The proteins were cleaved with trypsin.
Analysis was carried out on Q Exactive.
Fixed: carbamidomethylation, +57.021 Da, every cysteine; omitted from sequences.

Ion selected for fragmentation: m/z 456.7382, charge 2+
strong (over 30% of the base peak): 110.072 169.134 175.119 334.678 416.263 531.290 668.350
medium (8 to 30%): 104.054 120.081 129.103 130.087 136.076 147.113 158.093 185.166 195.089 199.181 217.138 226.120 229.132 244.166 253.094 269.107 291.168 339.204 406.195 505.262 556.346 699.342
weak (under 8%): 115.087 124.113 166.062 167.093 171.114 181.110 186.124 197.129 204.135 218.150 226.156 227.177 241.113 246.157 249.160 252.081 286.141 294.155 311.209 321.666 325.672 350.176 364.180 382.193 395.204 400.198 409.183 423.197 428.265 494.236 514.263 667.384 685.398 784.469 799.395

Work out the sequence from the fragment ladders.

The 2+ precursor ion, m/z 456.7382, has neutral mass 911.462 Da.

The y-ion series, read from the C-terminus, with a start of 19.018 (water plus a proton):
y1 175.119: +156.101 = R
y2 246.157: +71.038 = A
y4 416.263: +170.106 = possibly A + V, or G + L/I
y5 531.290: +115.027 = D
y6 668.350: +137.060 = H
y7 799.395: +131.045 = M
What remains between the final y ion and the whole peptide (MH+)? 113.07 = L/I

Together the steps give LMHD[gap 170.106]AR, with each open stretch written as its mass. L = Leu or Ile.

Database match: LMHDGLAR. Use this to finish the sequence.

Gap 170.106 -> GL (170.106)
Whole peptide: calculated 911.465 Da, measured 911.462.

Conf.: firm, 99%
Peak labels: 110.072: imm(H); 416.263: y4; 531.290: y5; 334.678: y6++; 668.350: y6; 175.119: y1; 253.094: int HD; 217.138: a2; 269.107: int MH; 158.093: y1-NH3; 104.054: imm(M); 229.132: y2-NH3; 799.395: y7; 423.197: int HDGL; 325.672: y6-H2O++; 400.198: y7++; 286.141: int DGL; 364.180: b3-H2O; 241.113: int MH-CO; 246.157: y2; 514.263: y5-NH3; 171.114: int GL; 382.193: b3